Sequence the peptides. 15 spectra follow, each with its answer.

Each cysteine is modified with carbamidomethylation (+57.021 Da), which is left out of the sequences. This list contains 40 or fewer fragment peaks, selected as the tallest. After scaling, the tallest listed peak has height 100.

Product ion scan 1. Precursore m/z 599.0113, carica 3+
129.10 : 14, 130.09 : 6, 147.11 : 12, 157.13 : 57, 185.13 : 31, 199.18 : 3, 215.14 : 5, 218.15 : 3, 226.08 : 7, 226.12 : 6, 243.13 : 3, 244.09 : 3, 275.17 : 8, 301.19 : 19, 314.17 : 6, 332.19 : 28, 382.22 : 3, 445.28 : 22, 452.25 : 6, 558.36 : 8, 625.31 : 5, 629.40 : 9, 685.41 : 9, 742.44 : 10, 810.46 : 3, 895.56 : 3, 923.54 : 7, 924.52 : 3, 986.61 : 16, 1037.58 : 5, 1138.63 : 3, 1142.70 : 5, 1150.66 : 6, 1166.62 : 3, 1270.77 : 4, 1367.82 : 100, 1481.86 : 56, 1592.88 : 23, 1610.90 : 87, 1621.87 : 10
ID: ALENPQRPFLAILGGAK, 99%
Ion assignments: {"147.11": "y1", "218.15": "y2", "275.17": "y3", "332.19": "y4", "445.28": "y5", "558.36": "y6", "629.40": "y7", "986.61": "y10", "1142.70": "y11", "1270.77": "y12", "1367.82": "y13", "1481.86": "y14", "1610.90": "y15", "185.13": "b2", "314.17": "b3", "1166.62": "b10", "129.10": "y1-18", "130.09": "y1-17", "1592.88": "y15-18", "157.13": "a2", "215.14": "LE-28 internal", "226.08": "EN-18 internal", "226.12": "PQ internal", "243.13": "LE internal", "244.09": "EN internal", "382.22": "PQR internal"}

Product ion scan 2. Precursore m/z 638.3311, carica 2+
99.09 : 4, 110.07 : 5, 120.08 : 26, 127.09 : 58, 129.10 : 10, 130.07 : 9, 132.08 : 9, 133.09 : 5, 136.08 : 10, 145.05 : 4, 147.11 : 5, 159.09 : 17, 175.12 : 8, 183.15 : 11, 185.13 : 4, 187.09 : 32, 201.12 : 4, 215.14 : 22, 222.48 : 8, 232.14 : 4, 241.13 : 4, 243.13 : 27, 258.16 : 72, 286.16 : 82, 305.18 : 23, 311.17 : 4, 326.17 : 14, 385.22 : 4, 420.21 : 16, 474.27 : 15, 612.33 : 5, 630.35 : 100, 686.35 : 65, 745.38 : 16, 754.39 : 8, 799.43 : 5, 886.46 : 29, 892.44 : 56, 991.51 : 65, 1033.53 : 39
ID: IEFSLPDLEGR, 99%
Ion assignments: {"175.12": "y1", "232.14": "y2", "474.27": "y4", "686.35": "y6", "799.43": "y7", "886.46": "y8", "1033.53": "y9", "243.13": "b2", "215.14": "a2", "326.17": "LPD internal", "120.08": "imm F"}

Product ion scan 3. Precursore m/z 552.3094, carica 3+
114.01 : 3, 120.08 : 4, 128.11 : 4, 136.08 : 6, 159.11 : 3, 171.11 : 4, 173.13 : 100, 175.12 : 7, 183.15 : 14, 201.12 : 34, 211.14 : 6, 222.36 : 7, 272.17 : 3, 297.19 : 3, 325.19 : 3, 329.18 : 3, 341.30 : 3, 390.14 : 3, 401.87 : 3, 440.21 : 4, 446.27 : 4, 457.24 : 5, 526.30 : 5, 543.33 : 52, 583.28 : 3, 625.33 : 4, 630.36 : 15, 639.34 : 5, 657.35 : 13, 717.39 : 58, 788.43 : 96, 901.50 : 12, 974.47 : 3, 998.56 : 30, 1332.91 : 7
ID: SILGATNPLASSPGTIR, 99%
Ion assignments: {"175.12": "y1", "446.27": "y4", "543.33": "y5", "272.17": "y5^2", "630.36": "y6", "717.39": "y7", "788.43": "y8", "901.50": "y9", "998.56": "y10", "201.12": "b2", "657.35": "b7", "526.30": "y5-17", "639.34": "b7-18", "173.13": "a2", "171.11": "LG internal", "183.15": "PL-28 internal", "211.14": "PL internal", "325.19": "NPL internal"}

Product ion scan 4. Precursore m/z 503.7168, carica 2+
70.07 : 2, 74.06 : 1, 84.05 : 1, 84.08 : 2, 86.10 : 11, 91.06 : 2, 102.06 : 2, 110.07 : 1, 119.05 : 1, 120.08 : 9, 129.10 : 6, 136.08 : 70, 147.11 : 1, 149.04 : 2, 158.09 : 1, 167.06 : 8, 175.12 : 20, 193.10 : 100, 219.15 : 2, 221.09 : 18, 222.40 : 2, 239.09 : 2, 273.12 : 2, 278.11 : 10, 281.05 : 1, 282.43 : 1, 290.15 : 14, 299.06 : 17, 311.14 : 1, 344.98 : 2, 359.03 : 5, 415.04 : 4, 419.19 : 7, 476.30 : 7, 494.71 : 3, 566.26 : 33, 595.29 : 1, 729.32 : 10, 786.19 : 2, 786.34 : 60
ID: GYGYFEDR, 99%
Ion assignments: {"175.12": "y1", "290.15": "y2", "419.19": "y3", "566.26": "y4", "729.32": "y5", "786.34": "y6", "221.09": "b2", "278.11": "b3", "158.09": "y1-17", "273.12": "y2-17", "193.10": "a2", "494.71": "p-18^2", "311.14": "YF internal", "84.05": "imm E-18", "102.06": "imm E", "120.08": "imm F", "136.08": "imm Y"}

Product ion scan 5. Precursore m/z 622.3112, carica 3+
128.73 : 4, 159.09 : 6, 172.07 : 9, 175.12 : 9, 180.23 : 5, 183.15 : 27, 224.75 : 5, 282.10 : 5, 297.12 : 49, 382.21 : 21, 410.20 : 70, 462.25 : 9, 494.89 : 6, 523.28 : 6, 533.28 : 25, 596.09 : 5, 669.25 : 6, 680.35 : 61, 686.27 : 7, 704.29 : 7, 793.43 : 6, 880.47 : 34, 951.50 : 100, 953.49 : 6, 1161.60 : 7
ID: GNETSTNPIASIFAWTR, 99%
Ion assignments: {"175.12": "y1", "462.25": "y3", "533.28": "y4", "680.35": "y5", "793.43": "y6", "880.47": "y7", "951.50": "y8", "172.07": "b2", "704.29": "b7", "686.27": "b7-18", "159.09": "imm W"}

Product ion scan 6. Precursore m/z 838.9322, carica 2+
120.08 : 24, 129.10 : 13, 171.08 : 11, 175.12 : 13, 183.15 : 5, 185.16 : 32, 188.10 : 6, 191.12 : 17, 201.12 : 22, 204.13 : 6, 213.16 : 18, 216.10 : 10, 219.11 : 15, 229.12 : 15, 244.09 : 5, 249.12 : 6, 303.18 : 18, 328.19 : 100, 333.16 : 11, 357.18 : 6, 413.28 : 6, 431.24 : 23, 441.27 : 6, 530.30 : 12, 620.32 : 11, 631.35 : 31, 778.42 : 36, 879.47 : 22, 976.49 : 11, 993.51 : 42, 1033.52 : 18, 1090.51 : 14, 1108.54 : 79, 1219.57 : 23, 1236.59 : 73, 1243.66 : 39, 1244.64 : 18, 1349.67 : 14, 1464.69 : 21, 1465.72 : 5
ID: VLDLQDNTFTVQGAR, 99%
Ion assignments: {"175.12": "y1", "303.18": "y3", "431.24": "y4", "530.30": "y5", "631.35": "y6", "778.42": "y7", "879.47": "y8", "993.51": "y9", "1108.54": "y10", "1236.59": "y11", "1349.67": "y12", "1464.69": "y13", "213.16": "b2", "328.19": "b3", "441.27": "b4", "976.49": "y9-17", "1219.57": "y11-17", "185.16": "a2", "413.28": "a4", "188.10": "NT-28 internal", "201.12": "TV internal", "216.10": "NT internal", "229.12": "LD internal", "244.09": "QD internal", "249.12": "TF internal", "357.18": "DLQ internal", "120.08": "imm F"}

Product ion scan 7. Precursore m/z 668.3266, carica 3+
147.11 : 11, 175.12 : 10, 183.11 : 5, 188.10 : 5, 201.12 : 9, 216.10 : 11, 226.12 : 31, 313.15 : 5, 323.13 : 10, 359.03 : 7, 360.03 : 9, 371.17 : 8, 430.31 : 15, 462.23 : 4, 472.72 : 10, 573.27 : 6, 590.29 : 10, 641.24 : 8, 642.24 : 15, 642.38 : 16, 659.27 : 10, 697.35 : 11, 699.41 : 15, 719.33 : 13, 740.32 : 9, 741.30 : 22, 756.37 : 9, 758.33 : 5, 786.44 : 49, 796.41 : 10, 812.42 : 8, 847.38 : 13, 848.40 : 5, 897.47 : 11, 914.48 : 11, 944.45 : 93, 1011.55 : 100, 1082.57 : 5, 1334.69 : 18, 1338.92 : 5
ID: LGANYAPCIVPQQEAESR, 90%
Ion assignments: {"175.12": "y1", "462.23": "y4", "719.33": "y6", "944.45": "y8", "472.72": "y8^2", "590.29": "b6", "847.38": "b8", "573.27": "b6-17", "371.17": "PCI internal"}

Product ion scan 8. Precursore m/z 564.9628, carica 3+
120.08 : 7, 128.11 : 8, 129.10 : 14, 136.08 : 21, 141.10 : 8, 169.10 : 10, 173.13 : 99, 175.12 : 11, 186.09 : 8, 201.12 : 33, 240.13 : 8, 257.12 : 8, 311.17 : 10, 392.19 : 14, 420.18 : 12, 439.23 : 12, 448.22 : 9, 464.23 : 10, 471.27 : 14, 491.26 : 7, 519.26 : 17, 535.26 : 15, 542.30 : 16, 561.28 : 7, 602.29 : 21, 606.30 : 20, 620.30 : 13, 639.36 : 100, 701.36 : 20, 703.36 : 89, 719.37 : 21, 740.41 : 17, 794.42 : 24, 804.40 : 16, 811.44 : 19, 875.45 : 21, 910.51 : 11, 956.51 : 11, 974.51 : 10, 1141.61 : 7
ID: TVAGGAYVVATPAAAAM(ox)R, 99%
Ion assignments: {"175.12": "y1", "464.23": "y4", "535.26": "y5", "606.30": "y6", "703.36": "y7", "804.40": "y8", "875.45": "y9", "974.51": "y10", "201.12": "b2", "620.30": "b7", "719.37": "b8", "471.27": "y5-64", "542.30": "y6-64", "639.36": "y7-64", "740.41": "y8-64", "811.44": "y9-64", "910.51": "y10-64", "311.17": "b4-18", "439.23": "b6-18", "602.29": "b7-18", "701.36": "b8-18", "173.13": "a2", "141.10": "PA-28 internal", "169.10": "PA internal", "186.09": "AGG internal", "240.13": "PAA internal", "257.12": "AGGA internal", "136.08": "imm Y"}

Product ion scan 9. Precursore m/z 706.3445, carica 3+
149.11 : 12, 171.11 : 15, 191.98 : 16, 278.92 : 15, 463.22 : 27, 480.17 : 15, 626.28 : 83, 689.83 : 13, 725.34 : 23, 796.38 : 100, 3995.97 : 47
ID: AVGIDLGTTFSCVAVYSNDK, 90%
Ion assignments: {"463.22": "y4", "626.28": "y5", "725.34": "y6", "796.38": "y7", "171.11": "b2"}

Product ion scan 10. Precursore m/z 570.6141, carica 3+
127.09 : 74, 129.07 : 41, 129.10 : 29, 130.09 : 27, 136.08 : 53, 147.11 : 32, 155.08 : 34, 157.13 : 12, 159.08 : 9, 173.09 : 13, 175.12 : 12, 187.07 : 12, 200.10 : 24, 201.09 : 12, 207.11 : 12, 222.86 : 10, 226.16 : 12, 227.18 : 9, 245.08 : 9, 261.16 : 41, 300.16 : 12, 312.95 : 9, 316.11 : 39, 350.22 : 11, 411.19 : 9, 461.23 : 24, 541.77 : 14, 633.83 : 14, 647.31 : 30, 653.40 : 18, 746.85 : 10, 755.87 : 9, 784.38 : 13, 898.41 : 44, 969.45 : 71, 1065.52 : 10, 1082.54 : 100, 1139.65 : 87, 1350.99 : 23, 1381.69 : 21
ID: AGAEDAILANHWAEGGK, 99%
Ion assignments: {"147.11": "y1", "261.16": "y3", "461.23": "y5", "647.31": "y6", "784.38": "y7", "898.41": "y8", "969.45": "y9", "1082.54": "y10", "541.77": "y10^2", "633.83": "y12^2", "1381.69": "y13", "755.87": "y14^2", "129.07": "b2", "200.10": "b3", "129.10": "y1-18", "130.09": "y1-17", "1065.52": "y10-17", "746.85": "y14-18^2", "159.08": "DA-28 internal", "173.09": "AE-28 internal", "187.07": "DA internal", "201.09": "AE internal", "245.08": "ED internal", "300.16": "DAI internal", "316.11": "AED internal"}

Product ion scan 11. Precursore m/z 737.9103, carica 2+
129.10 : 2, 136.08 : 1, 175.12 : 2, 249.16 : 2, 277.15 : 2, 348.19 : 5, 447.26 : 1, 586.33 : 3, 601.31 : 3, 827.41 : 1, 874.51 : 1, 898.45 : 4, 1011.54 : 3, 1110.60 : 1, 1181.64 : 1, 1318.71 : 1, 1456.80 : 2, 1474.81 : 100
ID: LYAVIASRPGQSGR, 90%
Ion assignments: {"175.12": "y1", "601.31": "y6", "277.15": "b2", "348.19": "b3", "447.26": "b4", "874.51": "b8", "827.41": "y8-17", "898.45": "y9-17", "1011.54": "y10-17", "1110.60": "y11-17", "1181.64": "y12-17", "249.16": "a2", "1474.81": "p", "136.08": "imm Y"}

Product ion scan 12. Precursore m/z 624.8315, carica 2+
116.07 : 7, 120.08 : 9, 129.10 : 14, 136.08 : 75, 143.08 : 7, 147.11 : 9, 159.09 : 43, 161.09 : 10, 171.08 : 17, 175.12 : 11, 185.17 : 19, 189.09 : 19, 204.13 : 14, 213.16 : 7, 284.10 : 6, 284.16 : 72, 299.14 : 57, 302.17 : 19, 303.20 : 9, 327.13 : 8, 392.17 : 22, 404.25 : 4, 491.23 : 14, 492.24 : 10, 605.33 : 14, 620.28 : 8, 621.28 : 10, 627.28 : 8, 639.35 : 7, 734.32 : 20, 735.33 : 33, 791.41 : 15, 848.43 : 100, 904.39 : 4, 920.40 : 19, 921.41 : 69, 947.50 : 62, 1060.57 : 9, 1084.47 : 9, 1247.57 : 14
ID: STIVGWNSTVGK, 99%
Ion assignments: {"147.11": "y1", "204.13": "y2", "303.20": "y3", "404.25": "y4", "605.33": "y6", "791.41": "y7", "848.43": "y8", "947.50": "y9", "1060.57": "y10", "189.09": "b2", "302.17": "b3", "129.10": "y1-18", "171.08": "b2-18", "284.16": "b3-18", "161.09": "a2", "185.17": "IV-28 internal", "213.16": "IV internal", "159.09": "imm W"}

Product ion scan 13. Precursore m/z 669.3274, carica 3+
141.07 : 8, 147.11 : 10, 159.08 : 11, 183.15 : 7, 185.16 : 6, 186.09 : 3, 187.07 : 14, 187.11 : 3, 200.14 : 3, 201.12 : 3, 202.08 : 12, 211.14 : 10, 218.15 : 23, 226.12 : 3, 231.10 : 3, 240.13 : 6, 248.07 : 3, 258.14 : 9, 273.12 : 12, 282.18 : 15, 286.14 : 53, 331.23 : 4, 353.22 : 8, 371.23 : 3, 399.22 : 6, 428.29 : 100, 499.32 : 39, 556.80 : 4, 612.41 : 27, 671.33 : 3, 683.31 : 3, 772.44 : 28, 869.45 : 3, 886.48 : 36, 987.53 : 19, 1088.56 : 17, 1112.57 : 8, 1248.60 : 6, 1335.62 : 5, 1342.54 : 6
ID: ADVISNASCTTNCLAPLAK, 99%
Ion assignments: {"147.11": "y1", "218.15": "y2", "331.23": "y3", "428.29": "y4", "499.32": "y5", "612.41": "y6", "772.44": "y7", "886.48": "y8", "987.53": "y9", "1088.56": "y10", "1248.60": "y11", "1335.62": "y12", "187.07": "b2", "286.14": "b3", "399.22": "b4", "671.33": "b7", "200.14": "y2-18", "201.12": "y2-17", "869.45": "y8-17", "159.08": "a2", "258.14": "a3", "371.23": "a4", "183.15": "PL-28 internal", "186.09": "NA internal", "202.08": "SN internal", "211.14": "PL internal", "248.07": "SC internal", "273.12": "SNA internal", "282.18": "LAP internal", "353.22": "APLA internal"}

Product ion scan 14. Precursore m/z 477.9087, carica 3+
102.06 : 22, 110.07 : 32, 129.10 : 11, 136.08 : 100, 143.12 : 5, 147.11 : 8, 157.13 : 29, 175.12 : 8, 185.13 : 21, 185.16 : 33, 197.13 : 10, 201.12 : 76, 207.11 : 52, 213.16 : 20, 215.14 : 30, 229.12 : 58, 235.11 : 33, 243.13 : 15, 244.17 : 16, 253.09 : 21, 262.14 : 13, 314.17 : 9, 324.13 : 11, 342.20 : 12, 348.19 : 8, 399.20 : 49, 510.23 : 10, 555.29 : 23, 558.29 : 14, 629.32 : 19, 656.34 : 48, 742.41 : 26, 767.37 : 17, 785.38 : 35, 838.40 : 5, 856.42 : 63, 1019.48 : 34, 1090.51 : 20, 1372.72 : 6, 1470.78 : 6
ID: VELAYAETGVHDK, 99%
Ion assignments: {"147.11": "y1", "262.14": "y2", "399.20": "y3", "555.29": "y5", "656.34": "y6", "785.38": "y7", "856.42": "y8", "1019.48": "y9", "1090.51": "y10", "229.12": "b2", "342.20": "b3", "129.10": "y1-18", "767.37": "y7-18", "838.40": "y8-18", "629.32": "b6-18", "201.12": "a2", "157.13": "LA-28 internal", "185.13": "LA internal", "207.11": "AY-28 internal", "215.14": "EL-28 internal", "235.11": "AY internal", "243.13": "EL internal", "253.09": "HD internal", "314.17": "ELA internal", "348.19": "LAY internal", "102.06": "imm E", "110.07": "imm H", "136.08": "imm Y"}

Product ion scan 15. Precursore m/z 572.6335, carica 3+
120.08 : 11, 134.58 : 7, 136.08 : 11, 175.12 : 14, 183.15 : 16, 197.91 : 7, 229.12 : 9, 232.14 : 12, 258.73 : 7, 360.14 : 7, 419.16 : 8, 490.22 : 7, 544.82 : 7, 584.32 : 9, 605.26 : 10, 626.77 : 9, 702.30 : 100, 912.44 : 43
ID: LDSLIYVPLPDEEGR, 99%
Ion assignments: {"175.12": "y1", "232.14": "y2", "490.22": "y4", "605.26": "y5", "702.30": "y6", "912.44": "y8", "229.12": "b2", "136.08": "imm Y"}

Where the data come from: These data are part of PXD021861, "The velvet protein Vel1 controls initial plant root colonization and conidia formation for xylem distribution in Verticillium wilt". Origin (species): Verticillium dahliae JR2. The peptides come from proteins digested with trypsin. Analysis was carried out on Q Exactive HF. Fragment m/z values are singly charged equivalents where a charge could be assigned, and as recorded otherwise.